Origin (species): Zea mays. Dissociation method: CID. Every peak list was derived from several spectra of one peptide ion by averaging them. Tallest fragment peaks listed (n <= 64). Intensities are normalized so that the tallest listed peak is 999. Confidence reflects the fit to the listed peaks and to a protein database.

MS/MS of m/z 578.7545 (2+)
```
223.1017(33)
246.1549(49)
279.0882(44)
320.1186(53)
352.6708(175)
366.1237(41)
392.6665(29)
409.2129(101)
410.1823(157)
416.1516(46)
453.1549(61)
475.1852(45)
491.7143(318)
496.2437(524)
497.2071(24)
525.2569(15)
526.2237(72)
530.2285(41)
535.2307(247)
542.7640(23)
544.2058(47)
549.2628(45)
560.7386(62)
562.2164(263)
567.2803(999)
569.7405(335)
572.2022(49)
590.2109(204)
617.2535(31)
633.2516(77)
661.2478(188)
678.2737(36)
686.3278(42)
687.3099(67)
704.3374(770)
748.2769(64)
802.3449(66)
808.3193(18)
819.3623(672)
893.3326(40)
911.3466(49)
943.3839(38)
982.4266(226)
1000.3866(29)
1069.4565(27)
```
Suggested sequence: SSYDHASYAR
Assignment confidence: confident, 99%
Formula: C49H69N15O18
Explained intensity: 92%
Bonds covered: 8 of 9
Order not fixed by the main ion series: A9-R10
Assigned peaks: 567.28 (y5); 704.34 (y6); 819.36 (y7); 496.24 (y4); 569.74 (p-H2O^2); 491.71 (y8^2); 562.22 (a5); 535.23 (y9^2); 982.43 (y8); 590.21 (b5); 661.25 (b6); 352.67 (y6^2); 410.18 (y7^2); 409.21 (y3); 633.25 (a6); 526.22 (y9-H2O^2); 687.31 (y6-NH3); 802.34 (y7-NH3); 748.28 (b7); 453.15 (b4); 320.12 (b3-H2O); 911.35 (b8); 572.20 (b5-H2O); 246.15 (y2); 416.15 (int(YDH)); 279.09 (int(YD)); 686.33 (y6-H2O); 366.12 (int(SYD)); 893.33 (b8-H2O); 1069.46 (y9)